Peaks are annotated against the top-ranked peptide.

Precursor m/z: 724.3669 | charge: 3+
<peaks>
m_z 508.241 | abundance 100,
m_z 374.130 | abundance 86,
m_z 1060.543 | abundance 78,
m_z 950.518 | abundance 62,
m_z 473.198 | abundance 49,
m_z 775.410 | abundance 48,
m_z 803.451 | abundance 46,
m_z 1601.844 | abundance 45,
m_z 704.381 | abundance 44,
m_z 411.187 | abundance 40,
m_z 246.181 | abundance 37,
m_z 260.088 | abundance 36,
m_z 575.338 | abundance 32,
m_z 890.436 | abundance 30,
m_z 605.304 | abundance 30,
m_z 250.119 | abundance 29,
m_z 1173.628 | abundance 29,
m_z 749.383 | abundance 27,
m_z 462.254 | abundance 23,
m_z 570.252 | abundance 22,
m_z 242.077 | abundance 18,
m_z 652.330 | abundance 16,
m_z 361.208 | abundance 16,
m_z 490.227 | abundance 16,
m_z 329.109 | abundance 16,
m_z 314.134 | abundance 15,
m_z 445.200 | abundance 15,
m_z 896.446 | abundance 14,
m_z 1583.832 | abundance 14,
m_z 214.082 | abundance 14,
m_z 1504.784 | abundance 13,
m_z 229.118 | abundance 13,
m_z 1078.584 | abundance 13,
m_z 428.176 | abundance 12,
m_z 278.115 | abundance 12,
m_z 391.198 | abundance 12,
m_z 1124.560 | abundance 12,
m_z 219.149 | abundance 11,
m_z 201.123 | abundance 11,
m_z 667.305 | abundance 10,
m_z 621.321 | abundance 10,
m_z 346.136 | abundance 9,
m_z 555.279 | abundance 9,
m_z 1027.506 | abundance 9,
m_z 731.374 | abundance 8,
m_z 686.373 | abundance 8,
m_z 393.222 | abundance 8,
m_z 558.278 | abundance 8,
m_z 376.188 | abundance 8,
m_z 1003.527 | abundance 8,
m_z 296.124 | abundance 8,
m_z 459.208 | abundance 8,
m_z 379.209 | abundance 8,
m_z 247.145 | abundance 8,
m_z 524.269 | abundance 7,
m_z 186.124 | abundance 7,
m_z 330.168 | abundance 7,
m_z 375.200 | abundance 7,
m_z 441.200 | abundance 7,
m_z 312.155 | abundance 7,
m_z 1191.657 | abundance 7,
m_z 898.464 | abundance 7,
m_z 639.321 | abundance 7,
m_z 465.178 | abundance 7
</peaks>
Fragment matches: [(246.181, "y2 +VK"), (361.208, "y3 +D"), (462.254, "y4 +T"), (575.338, "y5 +L"), (704.381, "y6 +E"), (803.451, "y7 +V"), (950.518, "y8 +F"), (1078.584, "y9 +Q"), (1191.657, "y10 +L"), (1504.784, "y13 +PTD"), (1601.844, "y14 +P"), (260.088, "b2 +[+57.0215]-SD"), (374.130, "b3 +N"), (473.198, "b4 +V"), (570.252, "b5 +P"), (667.305, "b6 +P"), (686.373, "y6-H2O"), (393.222, "y7-H2O++"), (1583.832, "y14-H2O"), (242.077, "b2-H2O"), (346.136, "a3"), (445.200, "a4"), (201.123, "int(DL-CO)"), (219.149, "int(FV-CO)"), (229.118, "int(DL)"), (247.145, "int(FV)"), (296.124, "int(PTD-H2O)"), (312.155, "int(TDL-H2O)"), (314.134, "int(PTD)"), (330.168, "int(TDL)"), (375.200, "int(QFV)"), (376.188, "int(FVE)"), (411.187, "int(PPTD)"), (459.208, "int(ELTD)"), (508.241, "int(PPPTD)"), (524.269, "int(PPTDL)"), (555.279, "int(PTDLQ)"), (621.321, "int(PPPTDL)"), (652.330, "int(PPTDLQ)")]
Peptide: [+57.0215]-SDNVPPPTDLQFVELTDVK 0.75
Neutral mass: 2170.079 Da

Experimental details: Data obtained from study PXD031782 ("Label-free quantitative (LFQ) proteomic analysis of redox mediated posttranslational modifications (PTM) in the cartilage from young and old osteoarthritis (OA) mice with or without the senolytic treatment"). Sample organism: Mus musculus. The sample: strain: C57BL/6; material: knee joint cartilage; health: osteoarthritis (anterior cruciate ligament transection). Protein cleavage by trypsin. The data come from Q Exactive HF.